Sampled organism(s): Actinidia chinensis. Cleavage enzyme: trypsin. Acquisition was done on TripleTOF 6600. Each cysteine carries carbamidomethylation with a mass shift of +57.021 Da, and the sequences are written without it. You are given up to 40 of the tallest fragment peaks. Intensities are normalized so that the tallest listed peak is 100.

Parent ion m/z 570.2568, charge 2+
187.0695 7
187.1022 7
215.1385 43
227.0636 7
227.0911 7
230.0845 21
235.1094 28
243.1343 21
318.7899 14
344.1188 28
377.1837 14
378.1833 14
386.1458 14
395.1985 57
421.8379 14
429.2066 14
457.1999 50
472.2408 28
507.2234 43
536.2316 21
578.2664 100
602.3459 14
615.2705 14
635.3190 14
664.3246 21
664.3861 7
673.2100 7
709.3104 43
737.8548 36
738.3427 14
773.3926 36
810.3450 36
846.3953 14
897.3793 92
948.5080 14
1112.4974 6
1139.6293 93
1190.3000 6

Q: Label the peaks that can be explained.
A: 378.1833 -> y3; 507.2234 -> y4; 578.2664 -> y5; 709.3104 -> y6; 810.3450 -> y7; 897.3793 -> y8; 243.1343 -> b2; 615.2705 -> b6-H2O; 215.1385 -> a2

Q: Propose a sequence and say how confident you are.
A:
1. ELSTMAECAK | very strong

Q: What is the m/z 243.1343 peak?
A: What appears at m/z 243.1343 is b2, namely the first 2 residues (EL), charge 1+.

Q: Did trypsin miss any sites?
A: No missed sites.

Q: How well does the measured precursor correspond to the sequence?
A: Computed m/z 570.2572, giving -0.7 ppm error.

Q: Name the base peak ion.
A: m/z 578.2664 is labelled y5, which refers to the last 5 residues (AECAK), charge 1+.